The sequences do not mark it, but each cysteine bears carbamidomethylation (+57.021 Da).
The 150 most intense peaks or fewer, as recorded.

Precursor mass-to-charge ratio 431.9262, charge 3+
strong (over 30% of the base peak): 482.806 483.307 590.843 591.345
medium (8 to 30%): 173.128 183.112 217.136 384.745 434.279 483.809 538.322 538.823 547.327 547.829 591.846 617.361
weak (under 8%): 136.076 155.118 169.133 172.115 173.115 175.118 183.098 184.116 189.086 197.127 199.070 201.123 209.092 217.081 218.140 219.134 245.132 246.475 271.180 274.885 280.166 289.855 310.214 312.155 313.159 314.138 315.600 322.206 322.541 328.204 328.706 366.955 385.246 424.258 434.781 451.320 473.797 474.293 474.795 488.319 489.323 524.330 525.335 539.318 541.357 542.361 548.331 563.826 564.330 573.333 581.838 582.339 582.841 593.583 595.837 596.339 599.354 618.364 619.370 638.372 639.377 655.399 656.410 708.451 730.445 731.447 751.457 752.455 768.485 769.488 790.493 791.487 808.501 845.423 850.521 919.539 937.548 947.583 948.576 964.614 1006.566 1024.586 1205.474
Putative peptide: LSEPVLNPIRR (0.99)
Chemical formula: C57H100N18O16
Monoisotopic mass: 1292.7565 Da
Precursor mass error: +0.2 ppm
Bond coverage: 8 of 10
Measured neutral mass: 1292.757 Da
Peak assignments: 175.118 (y1), 541.357 (y4), 271.180 (y4++), 655.399 (y5), 328.204 (y5++), 768.485 (y6), 384.745 (y6++), 434.279 (y7++), 482.806 (y8++), 322.206 (y8+++), 547.327 (y9++), 590.843 (y10++), 201.123 (b2), 524.330 (y4-NH3), 638.372 (y5-NH3), 751.457 (y6-NH3), 850.521 (y7-NH3), 947.583 (y8-NH3), 474.293 (y8-NH3++), 538.322 (y9-H2O++), 581.838 (y10-H2O++), 183.112 (b2-H2O), 312.155 (b3-H2O), 173.128 (a2), 169.133 (int(PV-CO)), 189.086 (int(SE-CO)), 197.127 (int(PV)), 199.070 (int(SE-H2O)), 217.081 (int(SE)), 310.214 (int(PVL)), 424.258 (int(PVLN)), 184.116 (b2-H2O M+1), 313.159 (b3-H2O M+1), 322.541 (y8+++ M+1), 328.706 (y5++ M+1), 385.246 (y6++ M+1), 434.781 (y7++ M+1), 474.795 (y8-NH3++ M+1), 483.307 (y8++ M+1), 483.809 (y8++ M+2), 525.335 (y4-NH3 M+1), 538.823 (y9-H2O++ M+1), 542.361 (y4 M+1), 547.829 (y9++ M+1), 548.331 (y9++ M+2), 582.339 (y10-H2O++ M+1), 582.841 (y10-H2O++ M+2), 591.345 (y10++ M+1), 591.846 (y10++ M+2), 639.377 (y5-NH3 M+1), 752.455 (y6-NH3 M+1), 769.488 (y6 M+1)

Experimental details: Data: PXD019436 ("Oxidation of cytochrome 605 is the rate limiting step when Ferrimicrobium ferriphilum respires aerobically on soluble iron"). The biological material was derived from Ferrimicrobium acidiphilum DSM 19497. Sample conditions: strain: DSM 19497; material: cells. Enzymatic digestion was performed using trypsin. Peptides were fragmented with HCD and the spectra were recorded on Orbitrap Fusion.